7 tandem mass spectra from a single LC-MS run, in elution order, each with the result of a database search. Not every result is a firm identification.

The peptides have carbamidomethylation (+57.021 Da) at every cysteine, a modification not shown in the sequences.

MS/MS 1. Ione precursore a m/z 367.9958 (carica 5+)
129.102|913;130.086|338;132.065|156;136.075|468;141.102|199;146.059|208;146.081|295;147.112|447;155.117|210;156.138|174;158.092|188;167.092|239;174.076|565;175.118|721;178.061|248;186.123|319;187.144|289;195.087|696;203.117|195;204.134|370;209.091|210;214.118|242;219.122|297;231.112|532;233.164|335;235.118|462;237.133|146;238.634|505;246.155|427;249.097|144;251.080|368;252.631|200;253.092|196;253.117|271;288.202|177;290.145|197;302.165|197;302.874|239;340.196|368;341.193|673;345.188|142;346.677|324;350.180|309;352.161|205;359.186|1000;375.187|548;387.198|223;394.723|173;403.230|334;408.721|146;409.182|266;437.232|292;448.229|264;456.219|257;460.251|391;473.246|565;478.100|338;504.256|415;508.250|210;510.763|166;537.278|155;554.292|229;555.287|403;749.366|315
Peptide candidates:
- (+26.02)-DKPHVNVGTIGHVDHGK (fairly confident, 90%)
Fragment assignments:
129.102 y(1)-H2O
130.086 y(1)-NH3
147.112 y(1)
186.123 y(2)-H2O
204.134 y(2)
252.631 b(4)^2+
253.117 b(2)-NH3
302.165 b(5)^2+
341.193 y(3)
346.677 y(6)^2+
350.180 b(6)-H2O^2+
352.161 internal-HVD
359.186 b(6)^2+
375.187 y(7)^2+
408.721 b(7)^2+
409.182 internal-GHVD
437.232 b(8)^2+
448.229 internal-PHVN
456.219 y(4)
473.246 y(9)-H2O^2+
504.256 b(4)
510.763 y(10)^2+
537.278 y(5)-H2O
555.287 y(5)
749.366 y(7)

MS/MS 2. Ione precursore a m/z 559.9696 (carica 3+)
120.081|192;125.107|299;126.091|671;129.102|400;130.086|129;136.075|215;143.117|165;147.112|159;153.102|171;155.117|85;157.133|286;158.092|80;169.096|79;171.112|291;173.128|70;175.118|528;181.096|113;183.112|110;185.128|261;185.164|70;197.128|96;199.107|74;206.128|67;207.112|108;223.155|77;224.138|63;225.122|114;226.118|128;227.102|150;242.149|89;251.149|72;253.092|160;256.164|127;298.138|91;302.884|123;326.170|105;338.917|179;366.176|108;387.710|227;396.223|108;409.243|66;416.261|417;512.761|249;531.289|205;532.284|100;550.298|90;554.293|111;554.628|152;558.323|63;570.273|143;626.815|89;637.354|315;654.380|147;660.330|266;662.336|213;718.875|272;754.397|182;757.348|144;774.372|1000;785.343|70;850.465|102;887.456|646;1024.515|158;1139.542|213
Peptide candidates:
- (+42.01)-KALAIDHLNEDQLR (fairly confident, 90%)
Fragment assignments:
143.117 a(1)
157.133 internal-AL-CO
158.092 y(1)-NH3
171.112 b(1)
175.118 y(1)
185.128 internal-AL
223.155 internal-HL-CO
224.138 b(2)-H2O
225.122 b(2)-NH3
242.149 b(2)
251.149 internal-HL
253.092 internal-DH
256.164 internal-ALA
366.176 internal-IDH
387.710 b(7)-NH3^2+
396.223 b(7)^2+
409.243 b(4)-NH3
416.261 y(3)
512.761 y(8)^2+
531.289 y(4)
554.293 precursor-NH3^3+
554.628 precursor-NH3^3+ isotope
570.273 y(9)^2+
626.815 y(10)^2+
637.354 b(6)-NH3
654.380 b(6)
660.330 y(5)
662.336 y(11)^2+
718.875 y(12)^2+
754.397 y(13)^2+
757.348 y(6)-NH3
774.372 y(6)
887.456 y(7)
1024.515 y(8)
1139.542 y(9)

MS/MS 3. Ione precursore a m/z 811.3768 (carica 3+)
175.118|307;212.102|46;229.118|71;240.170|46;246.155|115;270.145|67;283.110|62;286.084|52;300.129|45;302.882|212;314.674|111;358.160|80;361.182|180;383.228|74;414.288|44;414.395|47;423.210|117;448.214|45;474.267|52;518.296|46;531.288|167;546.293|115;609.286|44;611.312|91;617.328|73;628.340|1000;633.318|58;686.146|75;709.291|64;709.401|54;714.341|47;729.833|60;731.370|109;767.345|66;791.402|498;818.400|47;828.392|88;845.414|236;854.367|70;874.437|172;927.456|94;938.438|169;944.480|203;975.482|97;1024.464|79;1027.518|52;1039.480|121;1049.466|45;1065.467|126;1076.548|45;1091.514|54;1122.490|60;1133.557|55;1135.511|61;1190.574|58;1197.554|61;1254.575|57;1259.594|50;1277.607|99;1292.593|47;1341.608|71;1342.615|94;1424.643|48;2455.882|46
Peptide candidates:
- (+42.01)-KDLYANNVMSGGTTM(+15.99)YPGIADR (leaning, 75%)
Fragment assignments:
175.118 y(1)
229.118 internal-DL
300.129 internal-ANN
314.674 y(6)^2+
361.182 y(3)
474.267 y(4)
531.288 y(5)
609.286 b(11)-H2O^2+
611.312 y(6)-NH3
628.340 y(6)
633.318 b(5)
791.402 y(7)
874.437 y(8)-CH4SO
938.438 y(8)
975.482 y(9)-CH4SO
1039.480 y(9)
1091.514 b(9)
1133.557 y(11)-CH4SO
1190.574 y(12)-CH4SO
1197.554 y(11)
1254.575 y(12)
1277.607 y(13)-CH4SO
1292.593 b(12)
1341.608 y(13)
1342.615 y(13) isotope

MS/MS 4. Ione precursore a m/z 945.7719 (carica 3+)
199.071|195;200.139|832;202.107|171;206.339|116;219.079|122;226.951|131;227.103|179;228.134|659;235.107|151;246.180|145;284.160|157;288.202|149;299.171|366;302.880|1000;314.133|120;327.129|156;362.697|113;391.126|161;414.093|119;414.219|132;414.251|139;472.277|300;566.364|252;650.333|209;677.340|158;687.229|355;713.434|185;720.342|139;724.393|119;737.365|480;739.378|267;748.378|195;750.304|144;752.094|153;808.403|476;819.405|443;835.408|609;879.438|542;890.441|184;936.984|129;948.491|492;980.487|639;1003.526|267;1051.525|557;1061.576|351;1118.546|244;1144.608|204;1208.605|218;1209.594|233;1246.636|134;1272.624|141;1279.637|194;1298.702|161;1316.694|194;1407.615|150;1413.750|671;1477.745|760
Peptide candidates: no peptide assigned

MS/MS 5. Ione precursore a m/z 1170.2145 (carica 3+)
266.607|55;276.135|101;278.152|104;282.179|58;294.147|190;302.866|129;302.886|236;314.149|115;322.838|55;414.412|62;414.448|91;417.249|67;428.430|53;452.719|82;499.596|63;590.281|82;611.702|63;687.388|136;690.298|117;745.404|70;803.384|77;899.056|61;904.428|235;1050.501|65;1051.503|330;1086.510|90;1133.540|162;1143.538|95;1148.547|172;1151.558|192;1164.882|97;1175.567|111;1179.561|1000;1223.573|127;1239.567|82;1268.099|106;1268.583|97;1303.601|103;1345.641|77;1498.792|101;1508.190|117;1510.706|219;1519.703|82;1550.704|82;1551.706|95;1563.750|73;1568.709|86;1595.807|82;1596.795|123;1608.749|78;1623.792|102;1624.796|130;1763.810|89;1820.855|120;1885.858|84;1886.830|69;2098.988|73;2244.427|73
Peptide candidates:
- FRCPETLFQPSFIGMESAGIHETTYNSIM(+15.99)K via the M+1 peak (tentative, 45%)
- FRCPETLFQPSFIGMESAGIHETTYN(+0.98)SIM(+15.99)K (doubtful, 5%)
A deamidated peptide is hard to tell from a heavier isotope of the unmodified one.
Fragment assignments (top candidate):
276.135 y(2)-H2O
294.147 y(2)
452.719 b(7)^2+
590.281 b(9)^2+
690.298 b(5)
803.384 b(13)-H2O^2+
904.428 b(7)
1051.503 b(8)
1148.547 precursor-CH4SO^3+
1151.558 a(9)
1175.567 y(10)-CH4SO
1179.561 b(9)
1239.567 y(10)
1268.099 b(22)^2+
1345.641 b(11)-H2O
1510.706 b(12)
1550.704 y(14)-NH3
1551.706 y(14)-NH3 isotope
1595.807 a(13)
1623.792 b(13)
1624.796 b(13) isotope
1763.810 y(16)-CH4SO
2098.988 b(18)

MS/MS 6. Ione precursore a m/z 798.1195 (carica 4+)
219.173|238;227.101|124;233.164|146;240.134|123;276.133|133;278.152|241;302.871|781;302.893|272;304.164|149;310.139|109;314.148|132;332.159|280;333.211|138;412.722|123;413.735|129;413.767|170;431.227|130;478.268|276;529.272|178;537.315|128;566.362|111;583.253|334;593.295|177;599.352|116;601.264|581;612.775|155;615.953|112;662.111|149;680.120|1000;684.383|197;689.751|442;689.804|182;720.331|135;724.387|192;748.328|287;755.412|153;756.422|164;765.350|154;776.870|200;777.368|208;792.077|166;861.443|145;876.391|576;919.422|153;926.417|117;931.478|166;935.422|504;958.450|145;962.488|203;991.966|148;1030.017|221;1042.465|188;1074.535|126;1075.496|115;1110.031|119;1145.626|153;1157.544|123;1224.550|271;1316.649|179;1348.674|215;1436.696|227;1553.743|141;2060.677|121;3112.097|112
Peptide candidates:
- CPETLFQPSFIGMESAGIHETTYN(+0.98)SIMK (fairly confident, 90%)
Fragment assignments:
278.152 y(2)
314.148 internal-PSF-H2O
332.159 internal-PSF
478.268 y(4)
583.253 b(5)-H2O
593.295 y(5)
601.264 b(5)
612.775 y(10)^2+
748.328 b(6)
776.870 y(14)^2+
777.368 y(14)^2+ isotope
876.391 b(7)
926.417 y(17)-H2O^2+
935.422 y(17)^2+
958.450 y(8)
991.966 y(18)^2+
1042.465 b(9)-H2O
1157.544 y(21)^2+
1224.550 y(10)

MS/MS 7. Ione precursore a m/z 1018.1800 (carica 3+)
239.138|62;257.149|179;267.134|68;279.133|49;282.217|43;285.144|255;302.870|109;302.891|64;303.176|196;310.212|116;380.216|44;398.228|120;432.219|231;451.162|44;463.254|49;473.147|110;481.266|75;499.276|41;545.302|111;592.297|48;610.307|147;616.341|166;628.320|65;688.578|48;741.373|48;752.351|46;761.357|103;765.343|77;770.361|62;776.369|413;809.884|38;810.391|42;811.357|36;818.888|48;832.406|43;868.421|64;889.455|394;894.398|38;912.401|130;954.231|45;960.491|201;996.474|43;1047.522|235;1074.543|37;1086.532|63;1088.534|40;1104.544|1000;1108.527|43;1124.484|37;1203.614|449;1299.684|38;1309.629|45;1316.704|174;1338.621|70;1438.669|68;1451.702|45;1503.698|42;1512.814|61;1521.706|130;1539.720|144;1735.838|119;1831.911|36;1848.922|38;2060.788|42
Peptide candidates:
- AELNEFLTRELAEDGYSGVEVRVTPTR via the M+1 peak (tentative, 55%)
- AELN(+0.98)EFLTRELAEDGYSGVEVRVTPTR (doubtful, 5%)
A deamidated peptide is hard to tell from a heavier isotope of the unmodified one.
Fragment assignments (top candidate):
868.421 y(16)^2+
1074.543 b(9)
1735.838 y(16)
1831.911 y(17)-NH3
1848.922 y(17)

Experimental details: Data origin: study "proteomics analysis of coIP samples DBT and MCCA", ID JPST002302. Origin (species): Mus musculus. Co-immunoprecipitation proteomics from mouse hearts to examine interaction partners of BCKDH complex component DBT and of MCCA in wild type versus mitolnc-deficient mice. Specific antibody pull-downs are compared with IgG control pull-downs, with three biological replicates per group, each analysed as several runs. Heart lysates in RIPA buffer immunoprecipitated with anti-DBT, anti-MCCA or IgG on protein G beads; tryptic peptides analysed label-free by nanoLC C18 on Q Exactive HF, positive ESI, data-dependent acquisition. Sample conditions: genotype: wild type; treatment: anti-MCCA antibody pull-down. The proteins were cleaved with trypsin. Fragmentation = HCD.